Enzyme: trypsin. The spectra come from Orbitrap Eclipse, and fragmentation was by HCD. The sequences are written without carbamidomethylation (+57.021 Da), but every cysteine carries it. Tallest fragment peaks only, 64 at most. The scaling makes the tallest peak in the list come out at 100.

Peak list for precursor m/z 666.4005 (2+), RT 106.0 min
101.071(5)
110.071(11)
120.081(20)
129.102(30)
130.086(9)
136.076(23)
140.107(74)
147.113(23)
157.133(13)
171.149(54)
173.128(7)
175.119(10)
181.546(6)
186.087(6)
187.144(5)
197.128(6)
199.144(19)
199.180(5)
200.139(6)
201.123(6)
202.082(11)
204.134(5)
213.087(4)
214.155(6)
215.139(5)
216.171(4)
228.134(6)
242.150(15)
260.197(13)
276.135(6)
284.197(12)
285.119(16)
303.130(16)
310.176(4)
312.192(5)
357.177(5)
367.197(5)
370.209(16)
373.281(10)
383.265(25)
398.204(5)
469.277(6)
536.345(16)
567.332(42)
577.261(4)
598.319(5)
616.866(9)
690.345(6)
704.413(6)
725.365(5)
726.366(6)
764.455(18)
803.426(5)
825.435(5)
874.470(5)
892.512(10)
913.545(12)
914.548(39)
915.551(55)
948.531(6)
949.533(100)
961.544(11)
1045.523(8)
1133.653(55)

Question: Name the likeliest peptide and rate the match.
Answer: VVK(+56.03)GQVEYLLK, probability 0.90

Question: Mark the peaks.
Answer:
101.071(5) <Q immonium>
110.071(11) <?>
120.081(20) <?>
129.102(30) <y1-H2O>
130.086(9) <y1-NH3>
136.076(23) <Y immonium>
140.107(74) <?>
147.113(23) <y1>
157.133(13) <?>
171.149(54) <a2>
173.128(7) <?>
175.119(10) <?>
181.546(6) <?>
186.087(6) <internal GQ>
187.144(5) <?>
197.128(6) <?>
199.144(19) <b2>
199.180(5) <?>
200.139(6) <internal QV-CO>
201.123(6) <?>
202.082(11) <?>
204.134(5) <?>
213.087(4) <?>
214.155(6) <internal K(+56.03)G-CO>
215.139(5) <?>
216.171(4) <?>
228.134(6) <internal QV>
242.150(15) <internal K(+56.03)G>
260.197(13) <y2>
276.135(6) <?>
284.197(12) <internal VK(+56.03)>
285.119(16) <?>
303.130(16) <?>
310.176(4) <?>
312.192(5) <?>
357.177(5) <internal QVE>
367.197(5) <?>
370.209(16) <internal K(+56.03)GQ>
373.281(10) <y3>
383.265(25) <b3>
398.204(5) <?>
469.277(6) <internal VK(+56.03)GQ>
536.345(16) <y4>
567.332(42) <y9^2+>
577.261(4) <?>
598.319(5) <?>
616.866(9) <y10^2+>
690.345(6) <?>
704.413(6) <?>
725.365(5) <?>
726.366(6) <?>
764.455(18) <y6>
803.426(5) <?>
825.435(5) <?>
874.470(5) <?>
892.512(10) <y7>
913.545(12) <?>
914.548(39) <?>
915.551(55) <?>
948.531(6) <?>
949.533(100) <y8>
961.544(11) <?>
1045.523(8) <?>
1133.653(55) <y9>

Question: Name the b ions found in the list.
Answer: b2 and b3.

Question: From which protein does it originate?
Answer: Chromobox protein homolog 5 (CBX5, P45973, Homo sapiens), residues 30 to 40.

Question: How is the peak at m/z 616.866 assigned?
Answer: m/z 616.866 is identified as y10^2+, representing the last 10 residues (VKGQVEYLLK), charge 2+.

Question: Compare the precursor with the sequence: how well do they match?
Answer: Calculation gives m/z 666.4003, hence an error of +0.3 ppm.